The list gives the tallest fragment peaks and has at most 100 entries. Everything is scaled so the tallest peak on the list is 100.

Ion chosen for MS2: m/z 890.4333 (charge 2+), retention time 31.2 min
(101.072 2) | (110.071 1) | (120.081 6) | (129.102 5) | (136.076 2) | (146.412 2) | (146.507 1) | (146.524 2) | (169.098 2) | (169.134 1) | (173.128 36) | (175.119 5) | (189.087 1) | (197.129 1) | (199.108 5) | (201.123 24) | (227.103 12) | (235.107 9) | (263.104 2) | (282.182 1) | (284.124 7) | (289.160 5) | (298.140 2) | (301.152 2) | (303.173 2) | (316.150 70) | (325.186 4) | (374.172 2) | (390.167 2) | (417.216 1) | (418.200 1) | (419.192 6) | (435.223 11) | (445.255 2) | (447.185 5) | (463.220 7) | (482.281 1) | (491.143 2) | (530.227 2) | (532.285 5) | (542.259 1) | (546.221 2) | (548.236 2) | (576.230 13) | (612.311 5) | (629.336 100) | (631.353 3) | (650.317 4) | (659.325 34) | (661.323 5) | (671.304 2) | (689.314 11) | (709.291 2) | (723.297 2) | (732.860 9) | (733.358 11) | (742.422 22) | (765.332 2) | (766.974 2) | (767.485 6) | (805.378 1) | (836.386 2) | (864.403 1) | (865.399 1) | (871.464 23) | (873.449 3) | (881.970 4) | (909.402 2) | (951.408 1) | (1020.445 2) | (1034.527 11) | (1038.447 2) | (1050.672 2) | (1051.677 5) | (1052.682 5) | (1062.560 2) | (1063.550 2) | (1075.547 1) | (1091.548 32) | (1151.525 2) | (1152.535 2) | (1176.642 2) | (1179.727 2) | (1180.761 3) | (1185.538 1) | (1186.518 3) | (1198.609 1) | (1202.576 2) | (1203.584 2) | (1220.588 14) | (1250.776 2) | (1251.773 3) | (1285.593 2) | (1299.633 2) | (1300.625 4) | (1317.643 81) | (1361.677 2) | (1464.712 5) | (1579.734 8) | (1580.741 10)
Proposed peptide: TVDFPEGYEIPSGVNR
Chance of being right: 99%
Competing matches: none
Mods: none | Precursor mass error: +2.5 ppm | Intensity explained: 84% | Cleavages seen: 13 of 15 | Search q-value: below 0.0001 | Protein: Uncharacterized protein (Amuc_1786, B2UMP8) | Location: 82-97 | Observed mass: 1778.852 Da | Order taken from the database: T1-V2, G13-V14
Identified fragments:
* 629.336 = y6
* 1317.643 = y12
* 316.150 = b3
* 173.128 = a2
* 659.325 = y12++
* 1091.548 = y10
* 201.123 = b2
* 871.464 = y8
* 742.422 = y7
* 1220.588 = y11
* 576.230 = internal-PEGYE
* 227.103 = internal-PE
* 1034.527 = y9
* 689.314 = b6
* 435.223 = a4
* 733.358 = y13++ M+1
* 1580.741 = y14 M+1
* 732.860 = y13++
* 235.107 = internal-DF-CO
* 1579.734 = y14
* 463.220 = b4
* 284.124 = internal-PEG
* 120.081 = immonium F
* 1464.712 = y13
* 175.119 = y1
* 199.108 = internal-PE-CO
* 532.285 = y5
* 289.160 = y2
* 612.311 = y6-NH3
* 447.185 = internal-PEGY
* 661.323 = a6
* 650.317 = y12-H2O++
* 1300.625 = y12-NH3
* 1038.447 = b9
* 1203.584 = y11-H2O M+1
* 1299.633 = y12-H2O
* 445.255 = y4
* 1202.576 = y11-H2O
* 374.172 = internal-FPE
* 671.304 = b6-H2O
* 909.402 = b8
* 298.140 = b3-H2O
* 263.104 = internal-DF
* 136.076 = immonium Y
* 1151.525 = b10
* 542.259 = b5-H2O

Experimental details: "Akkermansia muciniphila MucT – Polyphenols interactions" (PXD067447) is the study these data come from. The sample comes from Akkermansia muciniphila ATCC BAA-835. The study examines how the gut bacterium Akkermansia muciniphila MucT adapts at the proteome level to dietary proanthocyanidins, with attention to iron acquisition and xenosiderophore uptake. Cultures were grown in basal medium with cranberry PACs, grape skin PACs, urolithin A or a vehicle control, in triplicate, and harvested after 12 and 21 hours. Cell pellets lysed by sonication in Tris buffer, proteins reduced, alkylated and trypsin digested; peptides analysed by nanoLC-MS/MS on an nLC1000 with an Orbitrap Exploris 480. Experimental condition: strain: MucT (ATCC BAA-835); material: cells; medium: basal medium; treatment: vehicle control; time: 12 h. Protease for the digest: trypsin. Recorded with HCD fragmentation (instrument: Orbitrap Exploris 480).